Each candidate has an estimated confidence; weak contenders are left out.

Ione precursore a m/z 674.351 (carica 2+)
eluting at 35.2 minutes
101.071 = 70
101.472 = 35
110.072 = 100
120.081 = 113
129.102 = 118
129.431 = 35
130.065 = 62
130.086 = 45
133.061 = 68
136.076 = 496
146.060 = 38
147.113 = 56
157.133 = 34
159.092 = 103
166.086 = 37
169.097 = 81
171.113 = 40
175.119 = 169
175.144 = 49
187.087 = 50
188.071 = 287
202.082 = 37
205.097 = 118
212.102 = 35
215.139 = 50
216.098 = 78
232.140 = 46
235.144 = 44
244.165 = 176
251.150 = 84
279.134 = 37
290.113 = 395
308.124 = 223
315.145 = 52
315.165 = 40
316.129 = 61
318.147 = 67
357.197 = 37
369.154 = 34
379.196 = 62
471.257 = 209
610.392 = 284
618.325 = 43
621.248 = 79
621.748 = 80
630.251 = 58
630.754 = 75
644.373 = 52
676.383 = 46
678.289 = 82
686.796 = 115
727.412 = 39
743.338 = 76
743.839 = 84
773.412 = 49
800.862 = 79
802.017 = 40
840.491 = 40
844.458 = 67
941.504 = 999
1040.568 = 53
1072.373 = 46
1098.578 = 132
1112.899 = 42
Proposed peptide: GSYVPAEQVIER
Estimated probability: 0.99
Theoretical neutral mass: 1346.6830 Da
Bond coverage: 6 of 11
Protein match: Leucine--tRNA ligase (leuS, P9WFV1)
Organism: Mycobacterium tuberculosis
Observed mass: 1346.687 Da
Ions assigned:
* 175.119 = y_1
* 644.373 = y_5
* 773.412 = y_6
* 844.458 = y_7
* 941.504 = y_8
* 471.257 = y_8^2+
* 1040.568 = y_9
* 308.124 = b_3
* 290.113 = b_3-H2O
* 169.097 = int(PA)
* 101.071 = imm Q
* 136.076 = imm Y

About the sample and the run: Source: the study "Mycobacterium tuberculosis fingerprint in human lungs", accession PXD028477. The study's record names Homo sapiens and Mycobacterium tuberculosis H37Rv. Recorded for this sample: material: exhaled breath condensate; extract: total protein, trypsin digest. Enzyme: trypsin. Instrument used: Q Exactive HF-X.